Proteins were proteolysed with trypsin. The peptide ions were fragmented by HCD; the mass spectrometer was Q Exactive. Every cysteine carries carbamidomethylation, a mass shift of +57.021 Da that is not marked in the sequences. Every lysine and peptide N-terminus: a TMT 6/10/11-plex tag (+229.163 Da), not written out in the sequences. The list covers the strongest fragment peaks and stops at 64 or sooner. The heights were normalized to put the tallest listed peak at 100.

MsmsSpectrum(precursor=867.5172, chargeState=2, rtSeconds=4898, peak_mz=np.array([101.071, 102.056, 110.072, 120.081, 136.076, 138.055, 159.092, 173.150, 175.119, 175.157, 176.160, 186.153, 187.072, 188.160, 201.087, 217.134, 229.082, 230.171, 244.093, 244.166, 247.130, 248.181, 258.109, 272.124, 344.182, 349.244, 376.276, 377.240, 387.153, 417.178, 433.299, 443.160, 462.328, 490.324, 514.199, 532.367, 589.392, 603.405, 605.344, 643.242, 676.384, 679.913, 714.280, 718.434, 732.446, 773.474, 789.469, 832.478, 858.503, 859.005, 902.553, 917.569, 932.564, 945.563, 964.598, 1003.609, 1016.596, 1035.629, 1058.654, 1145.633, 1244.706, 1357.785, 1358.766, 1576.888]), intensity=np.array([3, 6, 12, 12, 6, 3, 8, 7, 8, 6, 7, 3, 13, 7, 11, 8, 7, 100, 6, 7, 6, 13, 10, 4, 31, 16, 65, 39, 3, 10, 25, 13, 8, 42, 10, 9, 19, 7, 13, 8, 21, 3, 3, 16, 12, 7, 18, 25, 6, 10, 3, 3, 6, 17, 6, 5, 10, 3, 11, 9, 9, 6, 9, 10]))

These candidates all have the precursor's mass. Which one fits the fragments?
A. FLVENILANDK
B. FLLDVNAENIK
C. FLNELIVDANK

A, that is, FLVENILANDK. How many b and y ions does each candidate match? 17 for A, 10 for B and 8 for C.

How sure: 99%
What each peak is:
  102.056 immonium E
  120.081 immonium F
  230.171 whole tag
  244.093 internal EN
  349.244 a1
  376.276 y1
  377.240 b1
  462.328 a2
  490.324 b2
  589.392 b3
  605.344 y3
  676.384 y4
  718.434 b4
  789.469 y5
  832.478 b5
  858.503 precursor-H2O^2
  859.005 precursor-NH3^2
  902.553 y6
  917.569 a6
  945.563 b6
  1016.596 y7
  1058.654 b7
  1145.633 y8
  1244.706 y9
  1357.785 y10
  1358.766 b10